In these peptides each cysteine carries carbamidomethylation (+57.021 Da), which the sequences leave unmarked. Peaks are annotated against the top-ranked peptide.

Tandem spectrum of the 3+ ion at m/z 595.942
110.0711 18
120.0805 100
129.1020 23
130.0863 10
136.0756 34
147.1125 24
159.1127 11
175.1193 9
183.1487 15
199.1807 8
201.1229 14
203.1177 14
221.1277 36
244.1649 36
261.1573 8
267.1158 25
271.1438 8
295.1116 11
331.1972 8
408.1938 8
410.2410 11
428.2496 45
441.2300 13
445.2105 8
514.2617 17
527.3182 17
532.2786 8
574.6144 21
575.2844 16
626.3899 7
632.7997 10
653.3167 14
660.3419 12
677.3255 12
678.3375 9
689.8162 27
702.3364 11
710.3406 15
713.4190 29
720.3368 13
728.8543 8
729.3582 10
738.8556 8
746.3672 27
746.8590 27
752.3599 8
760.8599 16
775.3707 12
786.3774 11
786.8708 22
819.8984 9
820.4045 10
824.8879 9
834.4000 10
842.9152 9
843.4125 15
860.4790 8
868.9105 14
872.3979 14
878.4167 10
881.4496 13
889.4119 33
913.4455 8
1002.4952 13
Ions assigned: 147.1125: y1 +K | 532.2786: y4 +NRD | 660.3419: y5 +Q | 775.3707: y6 +D | 889.4119: y7 +N | 445.2105: y7²⁺ | 1002.4952: y8 +L | 575.2844: y9²⁺ +F | 632.7997: y10²⁺ +D | 689.8162: y11²⁺ +N | 746.3672: y12²⁺ +L | 819.8984: y13²⁺ +F | 295.1116: b2 +M[+15.9949]F | 408.1938: b3 +L | 129.1020: y1-H2O | 130.0863: y1-NH3 | 872.3979: y7-NH3 | 720.3368: b6-CH4SO | 267.1158: a2 | 574.6144: precursor-CH4SO³⁺ | 120.0805: Imm-F | 820.4045: y13²⁺+i
Call: M[+15.9949]FLNDFLNDQNRDK - fairly confident, 90%
Modifications: oxidation on M1; Elemental formula: C76H116N22O26S; Calculated monoisotopic mass: 1784.8152 Da; Share of listed intensity explained: 41%; From protein: Hydroxymethylglutaryl-CoA synthase, cytoplasmic (Hmgcs1, Q8JZK9); Taxon: Mus musculus; Residues the ladder does not order: N11-D13

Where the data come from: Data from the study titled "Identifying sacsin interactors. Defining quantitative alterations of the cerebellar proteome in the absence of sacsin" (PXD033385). The study's record names Homo sapiens and Mus musculus. Sample details: strain: C57BL/6; material: cerebellum; genotype: wild type; extract: whole tissue lysate (8 M urea); method: Orbitrap Exploris 480. Proteins were subjected to digestion with trypsin. The technique used to fragment the peptides was HCD.